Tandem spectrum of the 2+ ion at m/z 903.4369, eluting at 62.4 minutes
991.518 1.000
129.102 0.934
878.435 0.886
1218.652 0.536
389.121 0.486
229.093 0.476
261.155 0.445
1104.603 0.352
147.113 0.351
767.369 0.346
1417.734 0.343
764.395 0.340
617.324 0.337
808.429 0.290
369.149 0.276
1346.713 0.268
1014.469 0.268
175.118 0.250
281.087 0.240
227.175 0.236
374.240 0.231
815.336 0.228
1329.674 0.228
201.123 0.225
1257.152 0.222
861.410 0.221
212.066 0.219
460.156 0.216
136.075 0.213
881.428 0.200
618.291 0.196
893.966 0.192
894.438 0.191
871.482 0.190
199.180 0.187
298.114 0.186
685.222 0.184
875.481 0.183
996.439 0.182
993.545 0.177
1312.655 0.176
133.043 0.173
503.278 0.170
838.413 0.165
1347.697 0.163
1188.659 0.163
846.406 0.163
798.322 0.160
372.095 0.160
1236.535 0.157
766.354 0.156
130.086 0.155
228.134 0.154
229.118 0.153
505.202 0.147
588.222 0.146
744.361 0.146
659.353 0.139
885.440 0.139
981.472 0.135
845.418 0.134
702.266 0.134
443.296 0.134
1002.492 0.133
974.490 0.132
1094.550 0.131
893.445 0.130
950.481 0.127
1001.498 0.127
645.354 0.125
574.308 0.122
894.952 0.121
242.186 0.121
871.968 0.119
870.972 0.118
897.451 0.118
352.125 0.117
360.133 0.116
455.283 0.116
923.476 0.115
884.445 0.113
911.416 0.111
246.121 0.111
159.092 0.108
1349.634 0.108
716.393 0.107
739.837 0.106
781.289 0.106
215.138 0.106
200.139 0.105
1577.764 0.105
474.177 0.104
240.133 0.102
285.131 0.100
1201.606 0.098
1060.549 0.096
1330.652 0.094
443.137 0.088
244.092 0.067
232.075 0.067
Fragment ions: y1-H2O (129.102) | y1-NH3 (130.086) | immonium C(cam) (133.043) | y1 (147.113) | internal-II-CO (199.180) | internal-NI-CO (200.139) | b2-NH3 (212.066) | internal-II (227.175) | internal-NI (228.134) | b2 (229.093) | internal-C(cam)A (232.075) | internal-NE (244.092) | y2 (261.155) | internal-C(cam)AQ (360.133) | b3-NH3 (372.095) | y3 (374.240) | b3 (389.121) | b4-NH3 (443.137) | b4 (460.156) | internal-NC(cam)AQ (474.177) | y4 (503.278) | internal-NFNE (505.202) | b5 (588.222) | y5 (617.324) | b6 (702.266) | y6 (764.395) | b7-NH3 (798.322) | b7 (815.336) | y14++ (846.406) | y7-NH3 (861.410) | y7 (878.435) | prec-H2O++ (894.438) | b8-NH3 (911.416) | y8-NH3 (974.490) | y8 (991.518) | y9 (1104.603) | y10-NH3 (1201.606) | y10 (1218.652) | y11-NH3 (1329.674) | y11 (1346.713) | y12 (1417.734) | y13 (1577.764)
Assignment: NNC(cam)AQNIINFNEINK
Estimated probability: 99%
Chemical formula: C75H120N24O26S
Calculated mass: 1804.8526 Da
Mass error: +3.7 ppm
Explained intensity: 55%
Bonds covered: 14 of 14
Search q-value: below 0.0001
Order not fixed by the main ion series: none

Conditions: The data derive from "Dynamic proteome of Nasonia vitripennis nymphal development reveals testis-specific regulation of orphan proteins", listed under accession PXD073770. The biological source of the sample is Nasonia vitripennis. The digesting enzyme was trypsin. Measurements were performed with Q Exactive HF as the instrument.